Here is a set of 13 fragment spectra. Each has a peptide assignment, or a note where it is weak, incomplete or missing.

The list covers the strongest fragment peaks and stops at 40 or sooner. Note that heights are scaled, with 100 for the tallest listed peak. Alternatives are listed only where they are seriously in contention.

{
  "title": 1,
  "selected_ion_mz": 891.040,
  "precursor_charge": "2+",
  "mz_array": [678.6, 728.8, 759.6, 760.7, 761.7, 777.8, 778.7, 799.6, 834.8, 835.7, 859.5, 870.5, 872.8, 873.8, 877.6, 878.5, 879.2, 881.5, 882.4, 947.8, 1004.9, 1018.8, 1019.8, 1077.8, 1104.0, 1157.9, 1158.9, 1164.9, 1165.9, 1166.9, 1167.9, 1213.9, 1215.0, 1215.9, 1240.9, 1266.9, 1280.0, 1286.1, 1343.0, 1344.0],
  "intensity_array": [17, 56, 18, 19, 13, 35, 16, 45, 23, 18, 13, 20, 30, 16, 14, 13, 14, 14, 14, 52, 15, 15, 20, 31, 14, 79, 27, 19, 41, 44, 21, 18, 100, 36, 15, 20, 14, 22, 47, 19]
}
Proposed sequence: LLVLGAGPIGLVTM(ox)LAAR, probability 90%
Elemental formula: C81H145N21O21S
Monoisotopic mass: 1780.0645 Da
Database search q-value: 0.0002
Interpreted peaks:
1215.0 y12
1157.9 y11
728.8 y15++
947.8 y9
1343.0 y14
1215.9 y12 13C
872.8 y8-H2O
1158.9 y11 13C
834.8 b9
1286.1 y13
1344.0 y14 13C
759.6 y7-H2O
678.6 y6
1004.9 b11
1104.0 b12

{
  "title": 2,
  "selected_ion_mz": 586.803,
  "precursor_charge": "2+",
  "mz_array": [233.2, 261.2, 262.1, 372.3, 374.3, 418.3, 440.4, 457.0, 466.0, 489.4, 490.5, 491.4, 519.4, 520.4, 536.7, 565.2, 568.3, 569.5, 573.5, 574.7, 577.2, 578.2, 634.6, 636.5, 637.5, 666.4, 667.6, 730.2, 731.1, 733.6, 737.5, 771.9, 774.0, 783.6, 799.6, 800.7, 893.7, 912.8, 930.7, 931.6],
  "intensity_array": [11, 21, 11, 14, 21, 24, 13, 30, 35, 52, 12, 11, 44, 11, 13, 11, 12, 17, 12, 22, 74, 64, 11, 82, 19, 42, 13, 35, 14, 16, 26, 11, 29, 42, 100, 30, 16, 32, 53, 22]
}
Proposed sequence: EIFFFAGVDK, probability 99%
Elemental formula: C58H81N11O15
Monoisotopic mass: 1171.5914 Da
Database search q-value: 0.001
Interpreted peaks:
636.5 y6
930.7 y8
489.4 y5
519.4 b4-H2O
783.6 y7
666.4 b5-H2O
466.0 y8++
737.5 b6-H2O
418.3 y4
931.6 y8 13C
637.5 y6 13C
372.3 b3-H2O
667.6 b5-H2O 13C
490.5 y5 13C
520.4 b4-H2O 13C

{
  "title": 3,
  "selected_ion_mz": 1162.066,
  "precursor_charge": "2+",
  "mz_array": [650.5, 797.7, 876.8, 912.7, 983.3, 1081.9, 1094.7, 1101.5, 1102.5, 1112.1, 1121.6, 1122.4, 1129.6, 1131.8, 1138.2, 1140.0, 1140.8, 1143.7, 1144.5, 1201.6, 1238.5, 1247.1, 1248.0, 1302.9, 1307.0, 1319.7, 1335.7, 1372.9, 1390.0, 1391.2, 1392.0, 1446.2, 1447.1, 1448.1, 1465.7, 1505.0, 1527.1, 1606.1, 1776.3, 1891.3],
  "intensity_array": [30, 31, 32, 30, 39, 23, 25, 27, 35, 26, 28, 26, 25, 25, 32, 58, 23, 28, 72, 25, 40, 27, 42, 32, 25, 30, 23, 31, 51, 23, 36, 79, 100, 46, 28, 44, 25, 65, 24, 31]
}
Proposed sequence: YGLVDGLTDSYNLDFGLGTFR, probability 99%
Elemental formula: C106H155N25O34
Monoisotopic mass: 2322.1168 Da
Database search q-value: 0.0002
Interpreted peaks:
1606.1 y14
1140.0 y10
1390.0 y12
1505.0 y13
1302.9 y11
797.7 y7
1891.3 y17
912.7 y8
650.5 y6
1527.1 b14
1776.3 y16
1391.2 y12 13C
1140.8 y10 13C

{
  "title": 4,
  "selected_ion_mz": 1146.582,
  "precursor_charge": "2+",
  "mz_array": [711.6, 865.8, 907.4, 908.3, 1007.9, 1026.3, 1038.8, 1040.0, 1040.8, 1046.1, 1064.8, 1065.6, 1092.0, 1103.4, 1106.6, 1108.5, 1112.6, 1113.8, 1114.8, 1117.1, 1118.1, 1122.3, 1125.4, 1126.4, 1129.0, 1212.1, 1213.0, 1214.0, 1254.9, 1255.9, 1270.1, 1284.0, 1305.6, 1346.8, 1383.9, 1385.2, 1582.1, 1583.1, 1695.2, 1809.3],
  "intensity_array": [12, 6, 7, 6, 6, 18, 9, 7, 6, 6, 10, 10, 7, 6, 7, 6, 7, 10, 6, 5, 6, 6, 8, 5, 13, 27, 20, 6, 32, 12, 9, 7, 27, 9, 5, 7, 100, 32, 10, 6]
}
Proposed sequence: LQELNLPTEPYEWYLDLR, probability 90%
Elemental formula: C107H158N24O32
Monoisotopic mass: 2291.1474 Da
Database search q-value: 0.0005
Interpreted peaks:
1582.1 y12
1583.1 y12 13C
1254.9 y9
1026.3 y16++
1255.9 y9 13C
711.6 b6
1695.2 y13
1038.8 b9
1040.0 b9 13C
865.8 y6
1809.3 y14
1383.9 y10

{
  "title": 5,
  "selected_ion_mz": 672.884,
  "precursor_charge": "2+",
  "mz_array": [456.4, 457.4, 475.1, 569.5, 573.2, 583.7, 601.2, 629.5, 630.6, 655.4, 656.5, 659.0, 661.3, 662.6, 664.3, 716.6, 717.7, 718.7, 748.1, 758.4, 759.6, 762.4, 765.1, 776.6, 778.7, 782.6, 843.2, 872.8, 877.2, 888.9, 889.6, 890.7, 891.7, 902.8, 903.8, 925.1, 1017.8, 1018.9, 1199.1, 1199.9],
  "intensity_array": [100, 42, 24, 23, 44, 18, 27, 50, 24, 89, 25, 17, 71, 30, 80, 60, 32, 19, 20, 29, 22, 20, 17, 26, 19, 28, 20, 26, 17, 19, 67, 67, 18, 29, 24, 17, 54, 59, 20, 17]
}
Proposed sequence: DLVDWFIPLVK, probability 99%
Elemental formula: C67H101N13O16
Monoisotopic mass: 1343.7489 Da
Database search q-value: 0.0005
Interpreted peaks:
456.4 y4
664.3 parent-H2O++
889.6 b7
716.6 y6
1017.8 y8
629.5 b5
457.4 y4 13C
717.7 y6 13C
902.8 y7
758.4 b6-H2O
776.6 b6
630.6 b5 13C
569.5 y5

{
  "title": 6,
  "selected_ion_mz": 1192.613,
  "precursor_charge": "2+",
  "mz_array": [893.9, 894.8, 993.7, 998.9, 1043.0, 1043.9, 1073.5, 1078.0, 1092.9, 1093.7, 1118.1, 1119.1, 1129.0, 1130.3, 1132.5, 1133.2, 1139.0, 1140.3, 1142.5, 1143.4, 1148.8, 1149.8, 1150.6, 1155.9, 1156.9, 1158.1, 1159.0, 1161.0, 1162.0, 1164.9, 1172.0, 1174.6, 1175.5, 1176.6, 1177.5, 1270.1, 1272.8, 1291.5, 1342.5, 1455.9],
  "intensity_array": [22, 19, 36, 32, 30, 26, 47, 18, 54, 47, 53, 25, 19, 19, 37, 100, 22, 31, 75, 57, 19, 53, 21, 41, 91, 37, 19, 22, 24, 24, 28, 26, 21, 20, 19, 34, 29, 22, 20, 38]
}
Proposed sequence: LDSSVADIQGELPSEDLNAVALK, probability 60%; something unlisted, probability 40%
Interpreted peaks:
1156.9 y11
1455.9 y14
1270.1 y12

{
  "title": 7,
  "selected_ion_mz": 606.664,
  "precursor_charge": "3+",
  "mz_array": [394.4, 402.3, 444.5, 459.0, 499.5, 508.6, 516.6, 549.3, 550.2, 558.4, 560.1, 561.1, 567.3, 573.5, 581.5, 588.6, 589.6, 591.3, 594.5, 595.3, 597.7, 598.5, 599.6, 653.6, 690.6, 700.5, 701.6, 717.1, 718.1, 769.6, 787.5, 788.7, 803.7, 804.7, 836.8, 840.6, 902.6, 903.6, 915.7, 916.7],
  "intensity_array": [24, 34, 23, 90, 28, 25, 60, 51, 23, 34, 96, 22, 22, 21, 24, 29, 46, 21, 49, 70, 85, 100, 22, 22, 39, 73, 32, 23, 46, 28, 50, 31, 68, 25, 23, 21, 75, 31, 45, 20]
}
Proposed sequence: KHPDVIIIDSPDAIER, probability 90%
Elemental formula: C80H132N22O26
Monoisotopic mass: 1816.9683 Da
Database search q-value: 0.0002
Interpreted peaks:
560.1 b10++
459.0 b8++
902.6 y8
700.5 y6
803.7 b7
516.6 b9++
787.5 y7
690.6 b6
903.6 y8 13C
788.7 y7 13C
769.6 y7-H2O
499.5 y9-H2O++
804.7 b7 13C
508.6 y9++
394.4 y7++
836.8 y15-H2O++
444.5 b12+++

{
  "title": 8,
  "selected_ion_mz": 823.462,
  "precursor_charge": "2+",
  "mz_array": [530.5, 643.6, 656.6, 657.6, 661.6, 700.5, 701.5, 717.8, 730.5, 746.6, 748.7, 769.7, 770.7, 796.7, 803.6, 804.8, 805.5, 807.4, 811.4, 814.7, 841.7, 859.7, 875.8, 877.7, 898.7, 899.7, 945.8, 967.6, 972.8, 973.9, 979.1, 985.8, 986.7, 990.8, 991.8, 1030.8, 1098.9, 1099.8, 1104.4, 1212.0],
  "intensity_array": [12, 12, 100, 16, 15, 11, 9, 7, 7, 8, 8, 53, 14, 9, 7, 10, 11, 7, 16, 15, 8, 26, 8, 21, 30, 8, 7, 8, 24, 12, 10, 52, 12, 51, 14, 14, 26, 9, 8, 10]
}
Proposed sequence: SLAYLLSELPEAALR, probability 90%
Elemental formula: C75H124N18O23
Monoisotopic mass: 1644.9087 Da
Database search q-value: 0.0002
Interpreted peaks:
656.6 y6
769.7 y7
985.8 y9
990.8 b9
898.7 y8
1098.9 y10
859.7 b8-H2O
972.8 b9-H2O
877.7 b8
657.6 y6 13C
814.7 parent-H2O++
661.6 b6
770.7 y7 13C
991.8 b9 13C
973.9 b9-H2O 13C
986.7 y9 13C
643.6 b6-H2O
530.5 b5-H2O
1212.0 y11
1099.8 y10 13C
899.7 y8 13C
748.7 b7
967.6 y9-H2O
730.5 b7-H2O

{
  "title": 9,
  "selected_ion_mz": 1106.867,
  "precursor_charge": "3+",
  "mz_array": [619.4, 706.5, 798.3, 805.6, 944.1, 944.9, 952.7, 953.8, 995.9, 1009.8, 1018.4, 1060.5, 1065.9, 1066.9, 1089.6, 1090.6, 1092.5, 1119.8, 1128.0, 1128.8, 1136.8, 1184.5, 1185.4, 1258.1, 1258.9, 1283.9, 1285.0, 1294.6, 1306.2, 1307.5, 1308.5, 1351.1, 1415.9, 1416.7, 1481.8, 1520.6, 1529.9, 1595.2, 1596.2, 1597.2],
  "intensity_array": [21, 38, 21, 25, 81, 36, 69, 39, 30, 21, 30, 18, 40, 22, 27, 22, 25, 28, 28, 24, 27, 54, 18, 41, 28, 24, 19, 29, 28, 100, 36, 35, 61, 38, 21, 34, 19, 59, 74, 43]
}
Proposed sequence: TYQTGSAPTTSEAQAIADELFALFVSEEVDK, probability 60%; something unlisted, probability 40%
Interpreted peaks:
1307.5 b25++
952.7 y8
1184.5 b23++
1258.1 b24++
1065.9 y9
953.8 y8 13C
706.5 y6
1351.1 b26++
1520.6 b29-H2O++
1128.0 b22++
1119.8 y10-NH3
1136.8 y10
805.6 y7
1092.5 b21++
1283.9 y11
1066.9 y9 13C
619.4 y5
1009.8 b20-H2O++
1285.0 y11 13C

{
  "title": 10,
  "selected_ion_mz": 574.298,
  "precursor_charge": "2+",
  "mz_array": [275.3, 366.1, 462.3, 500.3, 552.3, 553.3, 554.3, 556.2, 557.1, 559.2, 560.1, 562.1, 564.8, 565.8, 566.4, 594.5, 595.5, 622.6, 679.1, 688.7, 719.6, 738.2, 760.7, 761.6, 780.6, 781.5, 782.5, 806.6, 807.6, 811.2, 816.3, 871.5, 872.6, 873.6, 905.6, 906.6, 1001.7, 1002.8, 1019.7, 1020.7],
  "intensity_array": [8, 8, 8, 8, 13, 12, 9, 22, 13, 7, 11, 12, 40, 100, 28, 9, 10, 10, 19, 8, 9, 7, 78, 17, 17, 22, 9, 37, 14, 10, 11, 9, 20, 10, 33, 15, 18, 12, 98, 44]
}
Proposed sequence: KNVSAWWEK, probability 99%
Elemental formula: C54H78N14O14
Monoisotopic mass: 1146.5822 Da
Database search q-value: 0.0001
Interpreted peaks:
565.8 parent-H2O++
1019.7 y8
1020.7 y8 13C
806.6 y6
905.6 y7
872.6 b7
1001.7 b8
906.6 y7 13C
807.6 y6 13C
1002.8 b8 13C
873.6 b7 13C
719.6 y5
462.3 y3

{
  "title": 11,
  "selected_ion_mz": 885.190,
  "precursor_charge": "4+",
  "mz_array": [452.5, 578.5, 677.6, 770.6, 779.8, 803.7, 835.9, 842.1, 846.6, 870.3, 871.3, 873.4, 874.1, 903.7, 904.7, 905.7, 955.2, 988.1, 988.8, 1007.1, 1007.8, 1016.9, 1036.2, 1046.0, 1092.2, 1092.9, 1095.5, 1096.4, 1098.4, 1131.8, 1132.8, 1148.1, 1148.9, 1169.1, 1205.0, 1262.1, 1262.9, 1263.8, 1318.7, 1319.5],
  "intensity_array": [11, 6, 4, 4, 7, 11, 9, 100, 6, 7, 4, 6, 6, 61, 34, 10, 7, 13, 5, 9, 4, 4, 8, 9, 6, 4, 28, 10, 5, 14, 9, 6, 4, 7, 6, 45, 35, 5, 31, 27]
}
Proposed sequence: VESGTGTVGISDHAQHELGDVVFADLPEVGSSVTK, probability 90%
Elemental formula: C152H241N41O56
Monoisotopic mass: 3536.7271 Da
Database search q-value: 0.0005
Interpreted peaks:
903.7 y9
1262.1 b25++
904.7 y9 13C
1095.5 b22++
1131.8 y11
452.5 y9++
1046.0 b21++
1132.8 y11 13C
578.5 y6
988.8 b11
677.6 y7
770.6 b9-H2O
1016.9 y10

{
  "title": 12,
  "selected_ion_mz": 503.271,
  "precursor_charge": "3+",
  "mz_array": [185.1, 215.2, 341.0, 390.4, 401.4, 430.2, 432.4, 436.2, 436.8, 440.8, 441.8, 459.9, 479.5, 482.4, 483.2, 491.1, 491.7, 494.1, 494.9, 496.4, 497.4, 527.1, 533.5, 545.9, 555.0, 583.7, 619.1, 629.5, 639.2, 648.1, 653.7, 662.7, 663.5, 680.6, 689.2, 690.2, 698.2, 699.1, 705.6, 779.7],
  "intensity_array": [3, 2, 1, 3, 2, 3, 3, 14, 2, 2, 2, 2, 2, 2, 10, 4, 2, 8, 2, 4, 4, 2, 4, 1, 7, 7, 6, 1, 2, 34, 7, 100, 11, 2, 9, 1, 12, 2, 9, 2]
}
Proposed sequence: LASAIKDEFGSLEK, probability 99%
Elemental formula: C67H110N16O23
Monoisotopic mass: 1506.7930 Da
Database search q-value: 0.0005
Interpreted peaks:
662.7 y12++
436.2 y12-H2O+++
698.2 y13++
689.2 y13-H2O++ or y13-NH3++
619.1 y11++
533.5 y5
185.1 b2

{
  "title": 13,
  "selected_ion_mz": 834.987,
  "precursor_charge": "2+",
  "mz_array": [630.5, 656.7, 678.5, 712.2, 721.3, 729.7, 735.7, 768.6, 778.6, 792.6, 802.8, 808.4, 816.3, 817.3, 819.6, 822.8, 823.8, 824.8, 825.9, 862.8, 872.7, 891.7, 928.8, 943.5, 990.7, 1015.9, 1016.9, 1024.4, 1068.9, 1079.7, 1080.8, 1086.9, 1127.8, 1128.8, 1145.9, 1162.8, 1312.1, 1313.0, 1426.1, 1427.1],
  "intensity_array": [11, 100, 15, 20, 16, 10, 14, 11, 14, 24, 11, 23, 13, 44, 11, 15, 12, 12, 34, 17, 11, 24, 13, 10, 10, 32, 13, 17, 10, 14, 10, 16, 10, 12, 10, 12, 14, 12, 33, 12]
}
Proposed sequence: DIEPQAPVHVILIPK, probability 99%
Elemental formula: C78H129N19O21
Monoisotopic mass: 1667.9610 Da
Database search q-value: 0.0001
Interpreted peaks:
656.7 y12++
825.9 parent-H2O++
1426.1 b13
1015.9 y9
1086.9 y10
721.3 y13++
1312.1 y12
1016.9 y9 13C
1427.1 b13 13C
1068.9 y10-H2O or b10-H2O

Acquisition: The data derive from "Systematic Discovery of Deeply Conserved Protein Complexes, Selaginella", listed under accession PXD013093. Origin (species): Selaginella moellendorffii. Cleaved with trypsin. Acquisition was done on Orbitrap Fusion Lumos. Low-resolution MS/MS; allow 0.5 m/z on fragment masses.